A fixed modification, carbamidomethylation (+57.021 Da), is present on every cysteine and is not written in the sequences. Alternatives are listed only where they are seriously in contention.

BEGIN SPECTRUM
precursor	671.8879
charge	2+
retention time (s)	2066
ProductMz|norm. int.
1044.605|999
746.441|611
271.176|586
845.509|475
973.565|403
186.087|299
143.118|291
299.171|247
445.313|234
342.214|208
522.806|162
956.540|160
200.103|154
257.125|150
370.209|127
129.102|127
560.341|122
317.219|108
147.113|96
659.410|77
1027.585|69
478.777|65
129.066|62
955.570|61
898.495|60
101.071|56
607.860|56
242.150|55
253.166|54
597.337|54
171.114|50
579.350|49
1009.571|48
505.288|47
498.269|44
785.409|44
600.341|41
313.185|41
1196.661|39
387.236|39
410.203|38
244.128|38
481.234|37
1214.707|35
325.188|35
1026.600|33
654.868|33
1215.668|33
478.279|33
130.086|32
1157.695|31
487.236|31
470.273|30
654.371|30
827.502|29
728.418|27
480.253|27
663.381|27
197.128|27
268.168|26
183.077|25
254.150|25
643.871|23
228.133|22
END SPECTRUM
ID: GAGIAQVSVDKGLK
How sure: near certain
Competing matches: nothing close
Elemental formula: C58H103N17O19 | Mass error: -0.3 ppm | Backbone bonds with an ion: 11 of 13 | Source protein: Trifunctional enzyme subunit alpha, mitochondrial (HADHA, P40939) | Protein positions: 373-386 | Taxon: Homo sapiens | Residues the ladder does not order: G1-A2, G12-L13
Identified fragments:
a2+ 101.071
b2+ 129.066
y1-H2O+ 129.102
y1-NH3+ 130.086
int. GI-CO 143.118
y1+ 147.113
int. GI 171.114
b3+ 186.087
int. AQ 200.103
int. QV 228.133
int. AGI 242.150
int. DK 244.128
a4+ 271.176
b4+ 299.171
int. IAQ 313.185
y3+ 317.219
a5+ 342.214
b5+ 370.209
y4+ 445.313
a6+ 470.273
y9-H2O++ 478.279
y9-NH3++ 478.777
b6-H2O+ 480.253
b6+ 498.269
y10++ 522.806
y5+ 560.341
y11++ 579.350
b7+ 597.337
y12++ 607.860
y6+ 659.410
p-NH3++ 663.381
y7+ 746.441
y8-H2O+ 827.502
y8+ 845.509
y9-NH3+ 956.540
y9+ 973.565
y10-H2O+ 1026.600
y10-NH3+ 1027.585
y10+ 1044.605
y11+ 1157.695
b13+ 1196.661
y12+ 1214.707

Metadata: Taxonomy: Homo sapiens. Frag. method: HCD.